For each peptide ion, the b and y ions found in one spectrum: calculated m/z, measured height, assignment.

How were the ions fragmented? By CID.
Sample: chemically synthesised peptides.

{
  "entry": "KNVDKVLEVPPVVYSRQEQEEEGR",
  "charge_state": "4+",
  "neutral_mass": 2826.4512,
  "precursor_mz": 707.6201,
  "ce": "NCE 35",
  "mz": [229.124, 232.140, 243.145, 266.501, 293.171, 309.515, 310.138, 342.214, 342.538, 361.183, 374.167, 374.889, 387.515, 399.248, 407.240, 416.525, 440.262, 457.241, 463.769, 473.285, 490.226, 513.303, 527.640, 556.650, 561.830, 569.276, 580.768, 585.336, 601.627, 608.684, 610.356, 619.268, 624.284, 634.650, 651.370, 659.890, 677.664, 684.404, 694.385, 715.359, 737.071, 747.327, 748.382, 755.350, 780.085, 791.080, 797.488, 804.884, 829.422, 834.472, 853.411, 862.445, 866.113, 876.369, 901.937, 912.523, 926.531, 951.471, 976.552, 1004.428, 1015.993, 1025.599, 1072.535, 1122.069, 1122.652, 1160.529, 1169.624, 1219.704, 1243.630, 1247.561, 1298.666, 1318.773, 1410.624],
  "intensity": [3, 12, 10, 2, 3, 1, 2, 11, 11, 7, 4, 8, 4, 13, 3, 3, 14, 16, 13, 3, 23, 79, 11, 12, 39, 45, 11, 36, 1000, 9, 24, 16, 21, 14, 19, 27, 31, 43, 28, 10, 11, 10, 12, 47, 15, 27, 19, 43, 22, 9, 259, 31, 16, 13, 625, 12, 27, 58, 28, 10, 48, 158, 25, 5, 9, 1, 5, 1, 2, 1, 1, 1, 1],
  "annotation": ["b4(2+)", "y2", "b2", "b7(3+)", "b5(2+)", "b8(3+)", "y5(2+)", "b3", "b9(3+)", "y3", "y6(2+)", "b10(3+)", "y9(3+)", "b7(2+)", "b11(3+)", "y10(3+)", "b12(3+)", "b4", "b8(2+)", "b13(3+)", "y4", "b9(2+)", "b14(3+)", "b15(3+)", "b10(2+)", "y14(3+)", "y9(2+)", "b5", "y15(3+)", "b16(3+)", "b11(2+)", "y5", "y10(2+)", "y16(3+)", "b17(3+)", "b12(2+)", "y17(3+)", "b6", "b18(3+)", "y18(3+)", "b19(3+)", "y6", "y19(3+)", "y12(2+)", "b20(3+)", "y20(3+)", "b7", "y13(2+)", "y21(3+)", "b15(2+)", "y14(2+)", "y22(3+)", "b22(3+)", "y7", "y15(2+)", "b16(2+)", "b8", "y16(2+)", "b17(2+)", "y8", "y17(2+)", "b9", "y18(2+)", "y19(2+)", "b10", "y9", "b20(2+)", "b11", "y21(2+)", "y10", "b22(2+)", "b12", "y11"]
}

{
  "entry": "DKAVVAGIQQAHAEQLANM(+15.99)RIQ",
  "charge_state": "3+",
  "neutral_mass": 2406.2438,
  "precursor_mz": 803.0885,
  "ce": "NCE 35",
  "mz": [244.129, 257.155, 260.160, 282.152, 315.166, 321.184, 339.174, 414.235, 416.262, 431.234, 495.263, 505.785, 513.303, 541.304, 563.297, 584.340, 595.303, 609.833, 641.362, 645.352, 663.833, 677.340, 699.351, 709.873, 748.377, 754.446, 763.381, 827.410, 830.444, 861.461, 865.963, 882.504, 883.952, 912.463, 947.981, 989.520, 996.502, 997.515, 1010.563, 1047.050, 1074.553, 1081.600, 1082.568, 1118.562, 1131.095, 1146.616, 1189.599, 1218.659, 1289.696, 1326.658, 1397.695, 1418.739, 1525.754, 1546.797, 1653.813, 1659.881, 1823.918],
  "intensity": [37, 7, 7, 7, 41, 3, 12, 112, 33, 4, 25, 11, 103, 12, 26, 128, 22, 55, 47, 62, 57, 103, 56, 58, 190, 465, 92, 78, 72, 74, 65, 38, 74, 597, 790, 146, 44, 1000, 48, 523, 108, 51, 664, 51, 222, 7, 67, 13, 10, 17, 9, 7, 4, 2, 1, 1, 1],
  "annotation": ["b2", "b5(2+)", "y2", "y4(2+)", "b3", "b7(2+)", "y5(2+)", "b4", "y3", "y7(2+)", "y8(2+)", "b10(2+)", "b5", "b11(2+)", "y4", "b6", "y10(2+)", "b12(2+)", "b7", "b13(2+)", "y11(2+)", "y5", "y12(2+)", "b14(2+)", "y6", "b8", "y13(2+)", "y14(2+)", "b16(2+)", "y7", "b17(2+)", "b9", "y15(2+)", "y16(2+)", "y17(2+)", "y8", "b19(2+)", "y18(2+)", "b10", "y19(2+)", "b20(2+)", "b11", "y20(2+)", "y9", "b21(2+)", "y21(2+)", "y10", "b12", "b13", "y11", "y12", "b14", "y13", "b15", "y14", "b16", "y16"]
}

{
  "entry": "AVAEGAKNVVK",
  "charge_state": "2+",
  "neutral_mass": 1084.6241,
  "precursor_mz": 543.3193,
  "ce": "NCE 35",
  "mz": [171.113, 242.150, 246.181, 294.197, 345.250, 358.227, 371.193, 371.198, 420.732, 422.748, 428.214, 458.267, 459.293, 470.267, 499.251, 507.801, 587.388, 627.346, 658.425, 715.446, 741.389, 840.457, 844.489, 915.526, 939.526, 1014.594],
  "intensity": [66, 65, 49, 1, 9, 65, 36, 36, 27, 97, 12, 1000, 71, 13, 38, 112, 73, 25, 60, 345, 50, 150, 108, 274, 174, 1],
  "annotation": ["b2", "b3", "y2", "y5(2+)", "y3", "y7(2+)", "b4", "b8(2+)", "b9(2+)", "y8(2+)", "b5", "y9(2+)", "y4", "b10(2+)", "b6", "y10(2+)", "y5", "b7", "y6", "y7", "b8", "b9", "y8", "y9", "b10", "y10"]
}

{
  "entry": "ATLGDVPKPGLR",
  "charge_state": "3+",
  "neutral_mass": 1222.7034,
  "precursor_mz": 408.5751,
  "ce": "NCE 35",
  "mz": [173.092, 173.116, 175.119, 221.642, 285.690, 286.176, 288.203, 334.216, 343.198, 345.224, 383.750, 440.250, 441.264, 442.277, 458.225, 469.775, 525.303, 526.317, 557.293, 570.372, 576.840, 654.346, 667.425, 766.493, 782.441, 881.520],
  "intensity": [168, 168, 4, 5, 2, 8, 1, 18, 5, 1, 69, 19, 25, 21, 10, 449, 1, 1000, 4, 4, 103, 1, 4, 1, 1, 1],
  "annotation": ["b2", "y3(2+)", "y1", "y4(2+)", "y5(2+)", "b3", "y2", "y6(2+)", "b4", "y3", "y7(2+)", "b9(2+)", "y8(2+)", "y4", "b5", "y9(2+)", "b11(2+)", "y10(2+)", "b6", "y5", "y11(2+)", "b7", "y6", "y7", "b8", "y8"]
}

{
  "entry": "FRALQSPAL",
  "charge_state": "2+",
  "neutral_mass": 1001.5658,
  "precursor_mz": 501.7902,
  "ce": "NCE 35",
  "mz": [203.139, 300.192, 304.177, 308.682, 352.198, 375.214, 387.224, 400.724, 436.243, 488.298, 515.282, 616.357, 628.366, 699.404, 703.389, 800.441, 855.505, 871.478],
  "intensity": [43, 626, 135, 5, 24, 25, 723, 116, 1000, 138, 53, 733, 22, 132, 794, 10, 22, 316],
  "annotation": ["y2", "y3", "b2", "b5(2+)", "b6(2+)", "b3", "y4", "b7(2+)", "b8(2+)", "b4", "y5", "b5", "y6", "y7", "b6", "b7", "y8", "b8"]
}

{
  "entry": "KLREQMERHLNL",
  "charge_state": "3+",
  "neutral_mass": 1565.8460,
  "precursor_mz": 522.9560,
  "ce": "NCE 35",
  "mz": [242.186, 246.145, 264.169, 326.698, 328.198, 359.229, 391.219, 393.718, 398.287, 456.740, 458.239, 496.288, 520.769, 527.330, 536.290, 585.290, 604.819, 655.389, 661.362, 663.341, 719.883, 781.432, 786.429, 912.472, 915.472, 1040.531, 1071.573],
  "intensity": [14, 159, 19, 68, 9, 42, 56, 55, 45, 137, 138, 81, 2, 42, 109, 17, 295, 98, 625, 147, 1000, 65, 20, 24, 138, 5, 6],
  "annotation": ["b2", "y2", "b4(2+)", "y5(2+)", "b5(2+)", "y3", "y6(2+)", "b6(2+)", "b3", "y7(2+)", "b7(2+)", "y4", "y8(2+)", "b4", "b8(2+)", "y9(2+)", "b9(2+)", "b5", "b10(2+)", "y10(2+)", "y11(2+)", "y6", "b6", "y7", "b7", "y8", "b8"]
}

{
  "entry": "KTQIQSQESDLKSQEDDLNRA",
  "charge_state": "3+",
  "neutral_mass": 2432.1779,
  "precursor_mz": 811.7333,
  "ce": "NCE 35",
  "mz": [230.150, 236.150, 237.145, 246.156, 294.659, 300.179, 352.172, 358.208, 360.199, 407.725, 471.293, 472.246, 473.283, 524.239, 573.275, 588.286, 588.310, 599.351, 629.817, 644.828, 686.383, 693.865, 702.342, 703.337, 737.381, 745.858, 814.442, 832.380, 865.931, 874.408, 917.924, 923.445, 943.484, 960.438, 980.958, 981.954, 1030.516, 1037.500, 1038.496, 1047.470, 1102.525, 1145.543, 1153.049, 1172.572, 1175.565, 1258.627, 1288.649, 1386.722, 1403.676, 1473.754, 1490.708, 1619.751, 1747.809],
  "intensity": [3, 4, 3, 11, 10, 5, 22, 30, 60, 30, 91, 61, 263, 51, 65, 467, 467, 98, 54, 669, 74, 135, 111, 249, 230, 240, 62, 282, 103, 102, 345, 305, 196, 179, 255, 249, 124, 53, 243, 1000, 143, 452, 692, 23, 95, 281, 25, 52, 4, 13, 4, 9, 5],
  "annotation": ["b2", "b4(2+)", "y4(2+)", "y2", "y5(2+)", "b5(2+)", "y6(2+)", "b3", "y3", "b7(2+)", "b4", "b8(2+)", "y4", "y9(2+)", "b10(2+)", "y10(2+)", "y5", "b5", "b11(2+)", "y11(2+)", "b6", "b12(2+)", "y12(2+)", "y6", "b13(2+)", "y13(2+)", "b7", "y7", "b15(2+)", "y15(2+)", "y16(2+)", "b16(2+)", "b8", "y8", "b17(2+)", "y17(2+)", "b9", "b18(2+)", "y18(2+)", "y9", "y19(2+)", "b10", "y20(2+)", "b20(2+)", "y10", "b11", "y11", "b12", "y12", "b13", "y13", "y14", "y15"]
}

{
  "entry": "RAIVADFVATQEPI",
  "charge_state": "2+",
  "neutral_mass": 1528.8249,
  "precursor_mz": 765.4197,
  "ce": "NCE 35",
  "mz": [228.146, 229.155, 341.230, 358.197, 387.219, 436.753, 440.298, 472.272, 486.256, 511.335, 522.795, 587.304, 626.362, 651.346, 658.341, 699.872, 757.409, 773.430, 872.499, 904.477, 943.536, 1019.504, 1044.584, 1090.542, 1172.642, 1189.610, 1301.685, 1302.694, 1398.738],
  "intensity": [3, 192, 32, 61, 3, 16, 50, 16, 45, 54, 35, 143, 109, 477, 205, 59, 19, 94, 516, 44, 390, 20, 208, 26, 277, 23, 1000, 486, 1],
  "annotation": ["b2", "y2", "b3", "y3", "b7(2+)", "b8(2+)", "b4", "b9(2+)", "y4", "b5", "b10(2+)", "y5", "b6", "b12(2+)", "y6", "b13(2+)", "y7", "b7", "b8", "y8", "b9", "y9", "b10", "y10", "b11", "y11", "b12", "y12", "b13"]
}

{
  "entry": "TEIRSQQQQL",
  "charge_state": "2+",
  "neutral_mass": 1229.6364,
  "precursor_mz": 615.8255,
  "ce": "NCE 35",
  "mz": [231.098, 260.160, 344.182, 358.190, 388.219, 422.220, 444.238, 486.249, 500.283, 516.278, 550.278, 565.302, 587.315, 644.336, 715.373, 731.368, 843.432, 887.469, 971.490, 1000.553, 1099.549],
  "intensity": [98, 72, 34, 2, 56, 14, 1, 110, 324, 60, 1000, 2, 35, 14, 165, 129, 267, 81, 273, 75, 8],
  "annotation": ["b2", "y2", "b3", "b6(2+)", "y3", "b7(2+)", "y7(2+)", "b8(2+)", "b4", "y4", "b9(2+)", "y9(2+)", "b5", "y5", "b6", "y6", "b7", "y7", "b8", "y8", "b9"]
}

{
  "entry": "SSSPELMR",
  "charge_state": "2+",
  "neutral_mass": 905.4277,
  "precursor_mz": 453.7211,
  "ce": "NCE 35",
  "mz": [175.071, 175.119, 262.103, 306.159, 323.173, 366.689, 419.243, 488.199, 548.286, 601.283, 645.339, 732.323, 732.371, 819.403],
  "intensity": [286, 286, 94, 70, 322, 883, 51, 16, 27, 44, 1000, 759, 759, 9],
  "annotation": ["b2", "y1", "b3", "y2", "y5(2+)", "y6(2+)", "y3", "b5", "y4", "b6", "y5", "b7", "y6", "y7"]
}